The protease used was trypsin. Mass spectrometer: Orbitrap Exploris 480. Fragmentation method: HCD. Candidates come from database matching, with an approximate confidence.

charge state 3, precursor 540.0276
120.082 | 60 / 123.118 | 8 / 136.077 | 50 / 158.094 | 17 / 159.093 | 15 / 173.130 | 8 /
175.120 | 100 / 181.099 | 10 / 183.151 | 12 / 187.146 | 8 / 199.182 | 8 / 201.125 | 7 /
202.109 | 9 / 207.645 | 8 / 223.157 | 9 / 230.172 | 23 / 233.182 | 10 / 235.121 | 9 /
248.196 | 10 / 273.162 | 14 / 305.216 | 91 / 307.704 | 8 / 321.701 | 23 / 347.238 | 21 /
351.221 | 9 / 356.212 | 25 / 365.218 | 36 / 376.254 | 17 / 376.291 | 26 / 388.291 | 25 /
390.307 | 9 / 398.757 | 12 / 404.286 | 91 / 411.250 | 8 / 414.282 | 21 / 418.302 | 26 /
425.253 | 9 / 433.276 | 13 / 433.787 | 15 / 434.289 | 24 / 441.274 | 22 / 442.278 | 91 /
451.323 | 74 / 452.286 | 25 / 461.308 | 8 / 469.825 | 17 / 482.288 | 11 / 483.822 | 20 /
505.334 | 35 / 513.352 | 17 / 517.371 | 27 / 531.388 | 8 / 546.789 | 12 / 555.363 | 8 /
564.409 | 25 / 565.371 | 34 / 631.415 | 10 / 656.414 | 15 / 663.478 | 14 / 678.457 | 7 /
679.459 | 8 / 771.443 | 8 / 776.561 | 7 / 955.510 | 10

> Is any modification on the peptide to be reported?
Yes. Modification entry: a TMTpro tag on the N-terminus and a TMTpro tag on K9.

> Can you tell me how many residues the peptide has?
Residues: 9.

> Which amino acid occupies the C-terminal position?
K = lysine.

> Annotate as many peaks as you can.
  451.323 y1 +K(tmtpro)
  564.409 y2 +I
  663.478 y3 +V
  776.561 y4 +L
  505.334 b2 +(tmtpro)-SL
  321.701 b3(2+) +H
  365.218 b4(2+) +S
  356.212 b4-H2O(2+)
  305.216 cleaved tag

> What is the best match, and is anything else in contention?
{"(tmtpro)-SLHSILVIK(tmtpro)": "95%"}

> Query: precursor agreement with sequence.
The theoretical m/z is 540.0231, which gives an error of +8.3 ppm.

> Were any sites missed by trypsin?
No.